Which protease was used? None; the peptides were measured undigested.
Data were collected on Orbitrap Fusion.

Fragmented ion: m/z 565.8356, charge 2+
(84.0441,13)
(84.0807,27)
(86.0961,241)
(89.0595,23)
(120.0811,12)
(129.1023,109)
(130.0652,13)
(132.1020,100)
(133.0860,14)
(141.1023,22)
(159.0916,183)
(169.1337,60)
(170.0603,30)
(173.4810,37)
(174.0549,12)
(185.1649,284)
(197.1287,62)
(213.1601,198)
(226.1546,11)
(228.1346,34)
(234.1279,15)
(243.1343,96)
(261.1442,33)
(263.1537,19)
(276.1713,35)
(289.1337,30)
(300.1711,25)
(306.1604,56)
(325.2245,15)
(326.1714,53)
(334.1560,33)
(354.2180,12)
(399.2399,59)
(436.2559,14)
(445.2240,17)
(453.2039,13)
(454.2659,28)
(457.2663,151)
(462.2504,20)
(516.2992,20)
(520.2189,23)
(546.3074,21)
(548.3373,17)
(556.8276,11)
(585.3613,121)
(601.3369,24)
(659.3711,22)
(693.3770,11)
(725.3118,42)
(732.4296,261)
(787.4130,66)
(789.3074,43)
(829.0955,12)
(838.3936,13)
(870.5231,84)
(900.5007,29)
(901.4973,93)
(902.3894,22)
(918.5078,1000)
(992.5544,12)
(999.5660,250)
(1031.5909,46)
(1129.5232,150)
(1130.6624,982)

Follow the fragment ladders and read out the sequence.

With m/z 565.8356 and charge 2+, the precursor has a neutral mass of 1129.657 Da.

Starting from water plus a proton (19.018), the y series reads from the C-terminus:
y1 132.1020: +113.0842 = L/I
y2 261.1442: +129.0422 = E
y4 457.2663: +196.1221 = possibly P + V
y5 585.3613: +128.0950 = K
y6 732.4296: +147.0683 = F
y7 918.5078: +186.0782 = W
y8 1031.5909: +113.0831 = L/I
From the last y ion to the intact peptide (MH+): 99.07 = V

For the b series, read from the N-terminus and start from a proton (1.007):
b2 213.1601: +212.1528 = possibly L/I + V
b3 399.2399: +186.0798 = W
b4 546.3074: +147.0675 = F
b(n) 870.5231: +324.2157 = a gap, left open
b(n) 999.5660: +129.0429 = E
MH+ less water exceeds the last b ion by 113.09, corresponding to L/I

Sequence with mass gaps: VLWFK{196.1221}EL. Any L could be I.

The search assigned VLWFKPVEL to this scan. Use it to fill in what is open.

PV weighs 196.121, for the gap of 196.1221.
Whole peptide: calculated 1129.654 Da, measured 1129.657.

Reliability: high
Marked peaks:
84.0441 → E-H2O immonium
84.0807 → K-NH3 immonium
86.0961 → L/I immonium
120.0811 → F immonium
132.1020 → y1
159.0916 → W immonium
169.1337 → PV-CO internal
185.1649 → a2
197.1287 → PV internal
213.1601 → b2
226.1546 → KP internal
243.1343 → y2-H2O
261.1442 → y2
276.1713 → FK internal
300.1711 → LW internal
306.1604 → WF-CO internal
325.2245 → KPV internal
326.1714 → PVE internal
334.1560 → WF internal
399.2399 → b3
454.2659 → KPVE internal
457.2663 → y4
462.2504 → WFK internal
516.2992 → y8^2
546.3074 → b4
556.8276 → parent-H2O^2
585.3613 → y5
732.4296 → y6
870.5231 → b7
900.5007 → y7-H2O
918.5078 → y7
999.5660 → b8
1031.5909 → y8
1130.6624 → parent